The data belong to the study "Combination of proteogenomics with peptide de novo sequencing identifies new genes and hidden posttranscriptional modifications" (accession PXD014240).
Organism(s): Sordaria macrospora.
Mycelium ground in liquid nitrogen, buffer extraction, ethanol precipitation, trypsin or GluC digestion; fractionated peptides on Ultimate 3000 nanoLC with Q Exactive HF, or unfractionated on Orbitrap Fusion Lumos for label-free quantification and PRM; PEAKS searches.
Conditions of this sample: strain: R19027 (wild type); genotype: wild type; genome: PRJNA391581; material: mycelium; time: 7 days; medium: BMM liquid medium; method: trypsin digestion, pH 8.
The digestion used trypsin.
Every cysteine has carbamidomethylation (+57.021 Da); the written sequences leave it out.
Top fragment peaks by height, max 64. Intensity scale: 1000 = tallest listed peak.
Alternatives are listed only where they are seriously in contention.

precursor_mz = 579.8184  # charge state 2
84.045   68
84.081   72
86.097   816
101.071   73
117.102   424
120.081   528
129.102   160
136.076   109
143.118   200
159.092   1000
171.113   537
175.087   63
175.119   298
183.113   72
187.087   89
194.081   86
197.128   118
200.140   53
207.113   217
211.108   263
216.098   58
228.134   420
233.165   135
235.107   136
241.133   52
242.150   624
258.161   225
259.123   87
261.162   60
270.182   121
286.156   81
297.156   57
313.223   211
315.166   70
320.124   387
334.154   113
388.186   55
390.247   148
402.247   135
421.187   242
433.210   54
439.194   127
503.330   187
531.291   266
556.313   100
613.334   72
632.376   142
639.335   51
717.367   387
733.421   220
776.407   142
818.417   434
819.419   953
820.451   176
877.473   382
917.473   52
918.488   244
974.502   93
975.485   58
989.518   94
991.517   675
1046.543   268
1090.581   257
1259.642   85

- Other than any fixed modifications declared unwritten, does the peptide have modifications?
  No reportable modification.

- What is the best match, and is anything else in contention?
  1) LGAVTWEINR, very strong, 99%

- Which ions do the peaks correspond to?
  imm. E-18 = 84.045, imm. L/I = 86.097, a2 = 143.118, imm. W = 159.092, b2 = 171.113, y1 = 175.119, internal GAV = 228.134, b3 = 242.150, y3 = 402.247, y4 = 531.291, y5 = 717.367, y6 = 818.417

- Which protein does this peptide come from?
  CwfJ domain-containing protein (SMACR_05975, A0A8S8ZQS8), residues 407 to 416.

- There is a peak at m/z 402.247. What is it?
  m/z 402.247 corresponds to y3, i.e. the last 3 residues (INR), charge 1+.